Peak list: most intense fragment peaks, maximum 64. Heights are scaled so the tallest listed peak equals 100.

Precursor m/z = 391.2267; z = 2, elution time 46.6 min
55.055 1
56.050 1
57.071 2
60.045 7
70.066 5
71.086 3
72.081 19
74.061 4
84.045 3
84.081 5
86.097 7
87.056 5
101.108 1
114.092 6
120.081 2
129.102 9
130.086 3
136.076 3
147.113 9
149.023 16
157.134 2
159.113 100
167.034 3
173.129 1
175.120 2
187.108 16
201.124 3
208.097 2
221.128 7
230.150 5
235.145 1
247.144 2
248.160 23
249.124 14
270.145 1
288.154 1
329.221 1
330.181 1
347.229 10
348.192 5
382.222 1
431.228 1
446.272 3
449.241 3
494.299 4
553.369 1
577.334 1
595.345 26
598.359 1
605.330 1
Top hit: SVTFVTK
Probability correct: 0.99
PTMs: none
Elemental formula: C36H60N8O11
Calculated monoisotopic mass: 780.4382 Da
Mass error: +0.9 ppm
Explained intensity: 81%
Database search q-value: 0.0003
Ion assignments: 147.113 (y1), 248.160 (y2), 347.229 (y3), 494.299 (y4), 595.345 (y5), 187.108 (b2), 288.154 (b3), 129.102 (y1-H2O), 130.086 (y1-NH3), 230.150 (y2-H2O), 329.221 (y3-H2O), 577.334 (y5-H2O), 270.145 (b3-H2O), 60.045 (a1), 159.113 (a2), 382.222 (parent-H2O(2+)), 173.129 (internal VT-CO), 201.124 (internal VT), 221.128 (internal TF-CO), 247.144 (internal FV), 249.124 (internal TF), 330.181 (internal VTF-H2O), 348.192 (internal VTF), 449.241 (internal TFVT), 72.081 (Imm-V), 74.061 (Imm-T), 84.081 (Imm-K-NH3), 101.108 (Imm-K), 120.081 (Imm-F)

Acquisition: The sample was obtained from Arabidopsis thaliana. The study asks which proteins are near the Arabidopsis FRIENDLY (FMT) protein during translation, using TurboID proximity labelling. Seedlings expressing Turbo-FMT or the Turbo-YFP control were labelled with biotin, with or without prior cycloheximide to block translation. Biotinylated proteins were purified and identified by LC-MS/MS. Sample conditions: material: seedlings; time: 8 days growth, 6 h biotin labelling; medium: liquid medium; extract: streptavidin-purified biotinylated proteins, on-bead trypsin digest. The digesting enzyme was trypsin. Which instrument? Q Exactive Plus.